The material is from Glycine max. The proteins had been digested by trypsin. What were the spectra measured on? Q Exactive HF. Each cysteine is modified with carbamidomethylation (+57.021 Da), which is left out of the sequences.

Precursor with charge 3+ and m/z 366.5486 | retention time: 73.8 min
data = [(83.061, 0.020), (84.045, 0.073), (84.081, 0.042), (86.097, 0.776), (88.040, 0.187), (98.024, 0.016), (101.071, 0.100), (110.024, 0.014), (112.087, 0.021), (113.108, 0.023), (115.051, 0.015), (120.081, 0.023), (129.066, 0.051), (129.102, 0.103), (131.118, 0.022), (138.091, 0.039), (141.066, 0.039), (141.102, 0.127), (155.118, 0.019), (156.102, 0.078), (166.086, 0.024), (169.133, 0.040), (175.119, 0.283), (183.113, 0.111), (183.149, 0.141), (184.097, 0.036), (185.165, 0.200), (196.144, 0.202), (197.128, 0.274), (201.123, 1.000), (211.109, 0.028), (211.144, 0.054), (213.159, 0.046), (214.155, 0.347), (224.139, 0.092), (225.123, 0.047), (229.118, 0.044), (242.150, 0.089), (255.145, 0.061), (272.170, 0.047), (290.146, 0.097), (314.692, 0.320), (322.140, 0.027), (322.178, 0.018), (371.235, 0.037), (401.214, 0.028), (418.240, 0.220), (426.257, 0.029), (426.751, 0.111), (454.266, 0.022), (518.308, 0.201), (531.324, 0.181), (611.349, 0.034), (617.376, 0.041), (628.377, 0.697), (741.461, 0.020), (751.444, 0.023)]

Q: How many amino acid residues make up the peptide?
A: 9 residues.

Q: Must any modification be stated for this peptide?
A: Nope.

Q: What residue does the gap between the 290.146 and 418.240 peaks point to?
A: With a residue mass of 128.095, lysine (K) matches the gap of 128.094.

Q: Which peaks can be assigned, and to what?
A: 175.12 is y1 | 290.15 is y2 | 418.24 is y3 | 531.32 is y4 | 628.38 is y5 | 314.69 is y5^2 | 741.46 is y6 | 371.24 is y6^2 | 229.12 is b2 | 401.21 is y3-NH3 | 611.35 is y5-NH3 | 426.26 is y7-H2O^2 | 426.75 is y7-NH3^2 | 211.11 is b2-H2O | 88.04 is a1 | 201.12 is a2 | 183.15 is internal-LP-CO | 211.14 is internal-LP | 214.16 is internal-LQ-CO | 242.15 is internal-LQ | 454.27 is internal-PLKD | 84.05 is immonium Q-NH3 | 84.08 is immonium K-NH3 | 86.10 is immonium L/I | 101.07 is immonium Q | 112.09 is immonium R-NH3

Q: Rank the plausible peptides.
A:
* DLQLPLKDR (0.99)

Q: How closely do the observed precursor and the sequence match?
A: The theoretical value, m/z 366.5486, yields a relative error of -0.1 ppm.

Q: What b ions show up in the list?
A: b2.